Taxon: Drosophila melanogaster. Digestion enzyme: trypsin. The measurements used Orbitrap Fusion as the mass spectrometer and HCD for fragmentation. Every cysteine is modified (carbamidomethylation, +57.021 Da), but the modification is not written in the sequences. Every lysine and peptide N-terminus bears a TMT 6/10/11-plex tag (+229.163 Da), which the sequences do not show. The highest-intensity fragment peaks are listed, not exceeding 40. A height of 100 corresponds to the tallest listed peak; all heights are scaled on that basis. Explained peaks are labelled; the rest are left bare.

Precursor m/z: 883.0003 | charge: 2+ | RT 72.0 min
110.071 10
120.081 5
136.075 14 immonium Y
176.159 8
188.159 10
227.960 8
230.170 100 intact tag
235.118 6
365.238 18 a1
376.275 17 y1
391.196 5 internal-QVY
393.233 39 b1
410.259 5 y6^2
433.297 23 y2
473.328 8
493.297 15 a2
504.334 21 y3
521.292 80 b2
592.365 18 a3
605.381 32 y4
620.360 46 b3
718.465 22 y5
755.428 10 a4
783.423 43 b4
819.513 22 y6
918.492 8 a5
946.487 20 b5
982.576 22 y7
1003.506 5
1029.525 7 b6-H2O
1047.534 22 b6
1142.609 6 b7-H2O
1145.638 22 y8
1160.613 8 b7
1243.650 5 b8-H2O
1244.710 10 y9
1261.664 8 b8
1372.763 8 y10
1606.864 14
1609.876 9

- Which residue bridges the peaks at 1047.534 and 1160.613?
  Observed difference: 113.079. Matching residue: leucine or isoleucine (L/I). Residue mass: 113.084.

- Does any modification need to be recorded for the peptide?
  Nope.

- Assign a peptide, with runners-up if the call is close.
  - YQVYYTLTAGK: confident, 99%

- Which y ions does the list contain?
  y1, y2, y3, y4, y5, y6, y7, y8, y9 and y10.

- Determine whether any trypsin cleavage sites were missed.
  It has none.